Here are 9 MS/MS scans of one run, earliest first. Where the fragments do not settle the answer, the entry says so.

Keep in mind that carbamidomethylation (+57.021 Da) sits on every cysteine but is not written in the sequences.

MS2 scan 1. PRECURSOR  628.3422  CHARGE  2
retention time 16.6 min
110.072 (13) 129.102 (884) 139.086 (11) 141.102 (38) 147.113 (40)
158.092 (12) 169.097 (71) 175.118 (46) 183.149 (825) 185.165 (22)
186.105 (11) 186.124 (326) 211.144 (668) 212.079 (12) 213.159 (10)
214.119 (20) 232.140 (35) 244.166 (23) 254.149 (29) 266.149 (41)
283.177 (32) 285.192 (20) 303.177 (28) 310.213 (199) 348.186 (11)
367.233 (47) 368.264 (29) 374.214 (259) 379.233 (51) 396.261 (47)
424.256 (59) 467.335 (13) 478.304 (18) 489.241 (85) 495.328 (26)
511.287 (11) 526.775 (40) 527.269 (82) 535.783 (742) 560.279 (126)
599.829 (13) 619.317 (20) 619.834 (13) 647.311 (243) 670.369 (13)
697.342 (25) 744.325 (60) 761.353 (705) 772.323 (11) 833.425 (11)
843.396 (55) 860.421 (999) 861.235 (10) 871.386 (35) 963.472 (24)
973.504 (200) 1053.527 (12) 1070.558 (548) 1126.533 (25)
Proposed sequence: GKPIVNSADAAGR
Estimated probability: 0.99
Matched intensity: 84%
Residues whose order the peaks leave open: none
Peak annotations:
y1 175.118
y2 232.140
y3 303.177
y4 374.214
y5 489.241
y6 560.279
y7 647.311
y8 761.353
y9 860.421
y10 973.504
y11 1070.558
y11++ 535.783
y12++ 599.829
b2 186.124
b3 283.177
b4 396.261
b5 495.328
y1-NH3 158.092
y8-NH3 744.325
y9-NH3 843.396
y11-NH3 1053.527
y11-H2O++ 526.775
y11-NH3++ 527.269
b2-NH3 169.097
b3-NH3 266.149
b4-NH3 379.233
b5-NH3 478.304
a4 368.264
a5 467.335
p-NH3++ 619.834
int. PI-CO 183.149
int. IV-CO 185.165
int. PI 211.144
int. IV 213.159
int. VN 214.119
int. PIV 310.213
int. PIVN 424.256
int. PIVNS 511.287

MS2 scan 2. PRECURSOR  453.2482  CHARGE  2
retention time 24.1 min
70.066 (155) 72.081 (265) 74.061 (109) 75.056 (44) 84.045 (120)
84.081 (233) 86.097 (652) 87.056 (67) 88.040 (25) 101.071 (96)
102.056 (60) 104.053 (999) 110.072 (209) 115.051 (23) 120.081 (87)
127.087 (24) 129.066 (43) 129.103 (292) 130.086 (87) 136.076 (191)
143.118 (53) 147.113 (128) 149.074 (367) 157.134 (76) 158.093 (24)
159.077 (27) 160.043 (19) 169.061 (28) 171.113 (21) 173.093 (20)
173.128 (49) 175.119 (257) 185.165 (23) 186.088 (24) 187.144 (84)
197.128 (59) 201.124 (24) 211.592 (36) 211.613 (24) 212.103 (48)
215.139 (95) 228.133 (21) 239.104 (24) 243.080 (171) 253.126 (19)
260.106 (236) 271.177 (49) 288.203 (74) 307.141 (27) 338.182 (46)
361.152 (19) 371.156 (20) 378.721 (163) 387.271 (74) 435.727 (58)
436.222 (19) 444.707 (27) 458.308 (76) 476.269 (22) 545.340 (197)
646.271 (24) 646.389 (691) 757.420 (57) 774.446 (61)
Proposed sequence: MQTSAVIR
Estimated probability: 0.99
Matched intensity: 60%
Residues whose order the peaks leave open: none
Peak annotations:
y1 175.119
y2 288.203
y3 387.271
y4 458.308
y5 545.340
y6 646.389
y7 774.446
b2 260.106
b3 361.152
y1-NH3 158.093
y2-NH3 271.177
y7-NH3 757.420
y7-H2O++ 378.721
b2-NH3 243.080
int. AV-CO 143.118
int. SA 159.077
int. AV 171.113
Imm-V 72.081
Imm-T 74.061
Imm-Q-NH3 84.045
Imm-L/I 86.097
Imm-Q 101.071
Imm-M 104.053

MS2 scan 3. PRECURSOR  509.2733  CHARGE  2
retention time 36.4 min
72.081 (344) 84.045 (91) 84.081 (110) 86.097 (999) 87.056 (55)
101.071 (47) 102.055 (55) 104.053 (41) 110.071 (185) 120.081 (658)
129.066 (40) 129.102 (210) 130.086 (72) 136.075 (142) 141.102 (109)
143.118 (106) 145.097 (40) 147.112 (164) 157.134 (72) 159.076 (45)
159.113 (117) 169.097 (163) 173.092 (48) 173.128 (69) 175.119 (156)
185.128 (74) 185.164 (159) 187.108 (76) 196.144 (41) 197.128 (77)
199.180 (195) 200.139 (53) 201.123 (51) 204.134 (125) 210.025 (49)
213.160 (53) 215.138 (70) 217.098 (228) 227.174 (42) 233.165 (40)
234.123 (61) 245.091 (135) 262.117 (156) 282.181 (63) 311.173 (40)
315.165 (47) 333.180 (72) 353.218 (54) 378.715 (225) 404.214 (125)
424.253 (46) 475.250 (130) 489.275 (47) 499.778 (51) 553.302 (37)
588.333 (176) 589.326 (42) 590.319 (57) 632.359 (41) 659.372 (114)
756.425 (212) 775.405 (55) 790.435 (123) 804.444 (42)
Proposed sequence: FNPALAAEGK
Estimated probability: 0.99
Matched intensity: 61%
Residues whose order the peaks leave open: F1-N2
Peak annotations:
y1 147.112
y2 204.134
y3 333.180
y4 404.214
y5 475.250
y6 588.333
y7 659.372
y8 756.425
y8++ 378.715
b2 262.117
y1-H2O 129.102
y1-NH3 130.086
y2-NH3 187.108
y3-H2O 315.165
b2-NH3 245.091
a2 234.123
int. PA-CO 141.102
int. AL-CO 157.134
int. PA 169.097
int. AL 185.128
int. PAL 282.181
int. PALA 353.218
int. PALAA 424.253
Imm-E-H2O 84.045
Imm-K-NH3 84.081
Imm-L/I 86.097
Imm-N 87.056
Imm-E 102.055
Imm-F 120.081

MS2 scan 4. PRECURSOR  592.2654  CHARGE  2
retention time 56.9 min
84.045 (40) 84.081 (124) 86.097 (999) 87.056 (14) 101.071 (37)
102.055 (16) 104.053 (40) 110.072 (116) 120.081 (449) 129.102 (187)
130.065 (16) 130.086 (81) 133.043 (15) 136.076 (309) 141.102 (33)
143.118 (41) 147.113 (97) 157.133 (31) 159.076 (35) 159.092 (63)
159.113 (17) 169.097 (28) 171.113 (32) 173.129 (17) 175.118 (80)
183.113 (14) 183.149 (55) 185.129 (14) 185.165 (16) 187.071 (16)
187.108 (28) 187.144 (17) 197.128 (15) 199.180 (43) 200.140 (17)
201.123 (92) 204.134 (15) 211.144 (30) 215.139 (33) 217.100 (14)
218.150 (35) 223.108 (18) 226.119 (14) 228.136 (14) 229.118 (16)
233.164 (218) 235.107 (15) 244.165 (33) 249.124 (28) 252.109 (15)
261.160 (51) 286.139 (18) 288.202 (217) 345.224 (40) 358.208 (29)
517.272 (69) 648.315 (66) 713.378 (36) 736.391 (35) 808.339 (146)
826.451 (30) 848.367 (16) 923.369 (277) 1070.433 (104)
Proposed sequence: IFDCMNDLR
Estimated probability: 0.99
Matched intensity: 58%
Residues whose order the peaks leave open: N6-D7
Peak annotations:
y1 175.118
y2 288.202
y4 517.272
y5 648.315
y6 808.339
y7 923.369
y8 1070.433
b2 261.160
a2 233.164
int. DL-CO 201.123
int. DL 229.118
Imm-L/I 86.097
Imm-N 87.056
Imm-M 104.053
Imm-F 120.081
Imm-C(cam) 133.043

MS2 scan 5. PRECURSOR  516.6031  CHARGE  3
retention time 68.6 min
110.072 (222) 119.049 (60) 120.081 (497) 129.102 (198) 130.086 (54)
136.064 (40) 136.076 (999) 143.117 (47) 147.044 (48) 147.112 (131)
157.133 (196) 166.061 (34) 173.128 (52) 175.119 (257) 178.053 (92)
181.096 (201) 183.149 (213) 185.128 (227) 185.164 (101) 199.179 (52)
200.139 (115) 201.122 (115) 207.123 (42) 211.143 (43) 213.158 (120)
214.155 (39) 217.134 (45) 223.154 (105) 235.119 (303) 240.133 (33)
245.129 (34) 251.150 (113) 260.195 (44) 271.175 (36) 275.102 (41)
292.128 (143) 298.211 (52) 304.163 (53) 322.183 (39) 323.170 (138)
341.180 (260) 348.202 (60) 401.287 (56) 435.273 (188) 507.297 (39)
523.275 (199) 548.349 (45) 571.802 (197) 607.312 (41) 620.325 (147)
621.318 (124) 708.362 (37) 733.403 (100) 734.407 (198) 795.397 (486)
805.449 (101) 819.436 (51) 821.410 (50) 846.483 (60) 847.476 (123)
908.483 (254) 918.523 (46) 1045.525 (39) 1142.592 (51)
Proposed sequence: YQIPHISTGDIFR via the M+1 peak
Estimated probability: 0.70
Competing matches: YEIPHISTGDIFR (prob. 0.20)
Another sequence also explains some of the peaks.
Peak annotations, assuming the first:
y1 175.119
y2 322.183
y3 435.273
y5 607.312
y5++ 304.163
y6 708.362
y7 795.397
y8 908.483
y9 1045.525
y9++ 523.275
y10 1142.592
y10++ 571.802
b2 292.128
b2-NH3 275.102
b5-H2O 621.318
b6-H2O 734.407
int. IS-CO 173.128
int. IP-CO 183.149
int. IS 201.122
int. PH-CO 207.123
int. IP 211.143
int. HI-CO 223.154
int. PH 235.119
int. HI 251.150
int. IPH 348.202
Imm-H 110.072
Imm-F 120.081
Imm-Y 136.076

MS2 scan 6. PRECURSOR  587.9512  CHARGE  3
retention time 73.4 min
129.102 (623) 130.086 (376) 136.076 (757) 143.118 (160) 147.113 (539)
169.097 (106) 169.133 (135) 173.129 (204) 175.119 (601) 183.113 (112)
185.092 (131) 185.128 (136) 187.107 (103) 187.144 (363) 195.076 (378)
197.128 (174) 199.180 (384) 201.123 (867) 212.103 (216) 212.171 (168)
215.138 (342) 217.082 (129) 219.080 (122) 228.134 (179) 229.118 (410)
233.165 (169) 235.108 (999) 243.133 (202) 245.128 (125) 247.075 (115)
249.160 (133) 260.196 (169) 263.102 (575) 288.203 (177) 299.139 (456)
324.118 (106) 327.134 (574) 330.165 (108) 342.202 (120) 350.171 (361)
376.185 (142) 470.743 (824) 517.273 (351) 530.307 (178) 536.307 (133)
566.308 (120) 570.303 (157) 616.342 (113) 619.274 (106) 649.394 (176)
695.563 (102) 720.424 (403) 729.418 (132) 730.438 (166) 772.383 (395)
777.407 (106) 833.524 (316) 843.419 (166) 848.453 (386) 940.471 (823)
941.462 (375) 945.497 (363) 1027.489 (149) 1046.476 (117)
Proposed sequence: DFLLDMSPAGGQAHFR
Estimated probability: 0.90
Matched intensity: 26%
Residues whose order the peaks leave open: D1-F2, L4-M6, G10-F15
Peak annotations:
y1 175.119
y7 772.383
y8 843.419
y9 940.471
y9++ 470.743
y10 1027.489
b2 263.102
b3 376.185
a2 235.108
int. LLD 342.202

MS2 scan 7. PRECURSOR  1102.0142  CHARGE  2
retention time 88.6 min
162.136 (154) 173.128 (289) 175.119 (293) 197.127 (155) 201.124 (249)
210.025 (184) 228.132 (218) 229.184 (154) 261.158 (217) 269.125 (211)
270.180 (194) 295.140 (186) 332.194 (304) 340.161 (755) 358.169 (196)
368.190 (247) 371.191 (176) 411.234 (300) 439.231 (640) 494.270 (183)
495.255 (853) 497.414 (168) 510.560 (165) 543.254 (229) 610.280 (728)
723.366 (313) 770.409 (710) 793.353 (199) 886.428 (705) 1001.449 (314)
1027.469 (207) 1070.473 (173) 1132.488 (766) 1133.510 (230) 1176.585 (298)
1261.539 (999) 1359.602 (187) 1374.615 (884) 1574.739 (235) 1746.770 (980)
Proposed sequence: AAGGTVGDSLLEMDYLDYANK
Estimated probability: 0.99
Matched intensity: 64%
Residues whose order the peaks leave open: A1-T5, G7-D8, S9-L10, N20-K21
Peak annotations:
y2 261.158
y3 332.194
y4 495.255
y5 610.280
y6 723.366
y7 886.428
y8 1001.449
y9 1132.488
y10 1261.539
y11 1374.615
y13 1574.739
y15 1746.770
b5 358.169
b5-H2O 340.161
b6-H2O 439.231
int. TV-CO 173.128
int. TV 201.124

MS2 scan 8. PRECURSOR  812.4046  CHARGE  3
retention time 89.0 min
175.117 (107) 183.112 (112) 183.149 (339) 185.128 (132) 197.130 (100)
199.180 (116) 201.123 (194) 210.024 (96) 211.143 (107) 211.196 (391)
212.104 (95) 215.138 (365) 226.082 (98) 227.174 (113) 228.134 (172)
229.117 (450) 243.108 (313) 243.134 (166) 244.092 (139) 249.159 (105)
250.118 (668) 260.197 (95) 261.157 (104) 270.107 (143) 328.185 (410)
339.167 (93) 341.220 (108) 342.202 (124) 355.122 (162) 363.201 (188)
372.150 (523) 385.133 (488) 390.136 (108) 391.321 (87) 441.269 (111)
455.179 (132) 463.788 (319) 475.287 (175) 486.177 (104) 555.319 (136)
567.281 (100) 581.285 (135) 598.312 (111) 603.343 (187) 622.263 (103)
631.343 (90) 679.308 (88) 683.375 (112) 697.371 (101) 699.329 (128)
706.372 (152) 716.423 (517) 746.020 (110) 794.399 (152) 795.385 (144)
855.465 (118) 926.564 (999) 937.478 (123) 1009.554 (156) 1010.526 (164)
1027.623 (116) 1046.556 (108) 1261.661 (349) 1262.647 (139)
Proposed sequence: ELLNEYDFPGDDTPIIQGSALK
Estimated probability: 0.90
Matched intensity: 34%
Residues whose order the peaks leave open: E1-L2, L3-F8, P9-D12, P14-I15, G18-A20, L21-K22
Peak annotations:
y2 260.197
y5 475.287
y6 603.343
y7 716.423
y9 926.564
y9++ 463.788
y10 1027.623
y14++ 706.372
b2 243.134
y4-NH3++ 201.123
y14-H2O++ 697.371
b5-H2O 581.285
a2 215.138
int. PGD 270.107
int. LLN 341.220
int. PGDD 385.133

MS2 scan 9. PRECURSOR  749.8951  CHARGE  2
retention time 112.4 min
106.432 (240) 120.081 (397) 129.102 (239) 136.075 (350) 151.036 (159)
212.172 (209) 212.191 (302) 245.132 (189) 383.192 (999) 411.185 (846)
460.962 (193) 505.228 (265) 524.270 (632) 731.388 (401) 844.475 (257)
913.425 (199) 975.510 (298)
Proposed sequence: (-17.03)-QADIIMILINDEK
Estimated probability: 0.90
Matched intensity: 67%
Residues whose order the peaks leave open: Q1-I4, N10-K13
Peak annotations:
y4 505.228
y6 731.388
y7 844.475
y8 975.510
b4 411.185
b5 524.270
y1-H2O 129.102
a4 383.192
int. IM 245.132

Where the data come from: Digest: trypsin. Instrument = Q Exactive HF.